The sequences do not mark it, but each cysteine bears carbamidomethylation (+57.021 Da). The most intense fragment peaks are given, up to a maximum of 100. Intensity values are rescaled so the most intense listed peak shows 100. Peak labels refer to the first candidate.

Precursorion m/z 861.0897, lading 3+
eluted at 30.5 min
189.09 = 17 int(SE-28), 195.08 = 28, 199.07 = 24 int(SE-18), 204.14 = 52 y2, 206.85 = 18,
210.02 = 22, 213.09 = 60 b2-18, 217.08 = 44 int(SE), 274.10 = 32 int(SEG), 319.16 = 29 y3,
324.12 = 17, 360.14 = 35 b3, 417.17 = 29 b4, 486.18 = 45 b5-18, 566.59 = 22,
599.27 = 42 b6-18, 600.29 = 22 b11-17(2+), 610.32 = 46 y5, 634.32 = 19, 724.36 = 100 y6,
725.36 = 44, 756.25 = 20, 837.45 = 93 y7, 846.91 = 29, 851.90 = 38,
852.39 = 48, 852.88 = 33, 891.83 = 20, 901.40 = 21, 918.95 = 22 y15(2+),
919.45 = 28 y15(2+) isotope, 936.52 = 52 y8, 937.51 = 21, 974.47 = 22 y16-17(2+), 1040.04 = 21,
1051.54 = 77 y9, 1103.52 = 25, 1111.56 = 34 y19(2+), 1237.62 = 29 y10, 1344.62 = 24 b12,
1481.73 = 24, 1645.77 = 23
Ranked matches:
  [+42.0106]-TSEGSIQLKDDQWDVINYKDGK, 0.99
PTMs: acetylation on the N-terminus
Molecular formula: C112H173N29O41
Error: +5.0 ppm
Share of listed intensity explained: 66%
Bond coverage: 11 of 21

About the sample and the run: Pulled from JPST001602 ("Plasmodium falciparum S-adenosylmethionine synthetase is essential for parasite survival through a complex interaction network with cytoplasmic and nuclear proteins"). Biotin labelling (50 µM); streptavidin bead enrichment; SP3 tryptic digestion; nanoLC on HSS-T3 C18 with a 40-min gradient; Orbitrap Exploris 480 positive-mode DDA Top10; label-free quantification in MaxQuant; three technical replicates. Conditions of this sample: organism: Plasmodium falciparum; strain: NF54; extract: streptavidin pull-down of biotinylated proteins; method: nanoLC-MS/MS Orbitrap Exploris 480 DDA positive mode. Proteins were cut into peptides with trypsin. Spectra were acquired by HCD fragmentation.